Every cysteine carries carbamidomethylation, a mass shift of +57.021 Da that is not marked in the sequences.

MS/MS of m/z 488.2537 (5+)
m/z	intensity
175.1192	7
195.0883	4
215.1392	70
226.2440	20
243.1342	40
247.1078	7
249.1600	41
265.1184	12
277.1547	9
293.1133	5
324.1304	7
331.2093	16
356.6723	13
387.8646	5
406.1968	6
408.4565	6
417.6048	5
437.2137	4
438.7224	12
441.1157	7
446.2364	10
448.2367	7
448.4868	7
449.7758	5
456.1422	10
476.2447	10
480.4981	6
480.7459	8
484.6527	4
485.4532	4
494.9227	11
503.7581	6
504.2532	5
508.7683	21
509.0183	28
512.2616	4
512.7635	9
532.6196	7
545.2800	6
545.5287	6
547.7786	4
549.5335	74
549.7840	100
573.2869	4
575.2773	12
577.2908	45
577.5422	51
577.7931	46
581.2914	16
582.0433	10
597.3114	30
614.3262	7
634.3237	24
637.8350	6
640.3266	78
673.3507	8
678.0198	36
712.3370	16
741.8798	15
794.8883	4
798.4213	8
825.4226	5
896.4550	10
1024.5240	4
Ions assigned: [(175.1192, "y1"), (331.2093, "y3"), (446.2364, "y4"), (575.2773, "y5"), (712.3370, "y6"), (356.6723, "y6²⁺"), (825.4226, "y7"), (896.4550, "y8"), (1024.5240, "y9"), (512.7635, "y9²⁺"), (581.2914, "y10²⁺"), (387.8646, "y10³⁺"), (637.8350, "y11²⁺"), (673.3507, "y12²⁺"), (741.8798, "y13²⁺"), (494.9227, "y13³⁺"), (798.4213, "y14²⁺"), (532.6196, "y14³⁺"), (597.3114, "y16³⁺"), (640.3266, "y17³⁺"), (678.0198, "y18³⁺"), (243.1342, "b2"), (406.1968, "b3"), (503.7581, "y9-H2O²⁺"), (504.2532, "y9-NH3²⁺"), (573.2869, "b10-H2O²⁺"), (215.1392, "a2"), (484.6527, "precursor-H2O⁵⁺"), (195.0883, "GH internal"), (249.1600, "YI-CO internal"), (265.1184, "EY-CO internal"), (277.1547, "YI internal"), (293.1133, "EY internal"), (324.1304, "EGH internal"), (437.2137, "IEGH internal")]
Peptide: LEYIEGHIHAIHQAIHEDGVR [high, 99%]
Modified residues: none; Theoretical neutral mass: 2436.2298 Da; Intensity explained: 50%; Cleavages seen: 17 of 20; Neutral mass: 2436.232 Da; Residues whose order the peaks leave open: L1-E2, G6-H7, G19-V20

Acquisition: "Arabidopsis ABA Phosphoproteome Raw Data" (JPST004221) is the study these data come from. Taxonomy: Arabidopsis thaliana. Conditions of this sample: strain: Col-0; genotype: wild type; material: shoot; treatment: abscisic acid (ABA); dose: 50 µM; time: 90 min; extract: phosphopeptide enrichment (HAMMOC). The peptides result from digestion with trypsin. Recorded with HCD fragmentation (instrument: Q Exactive).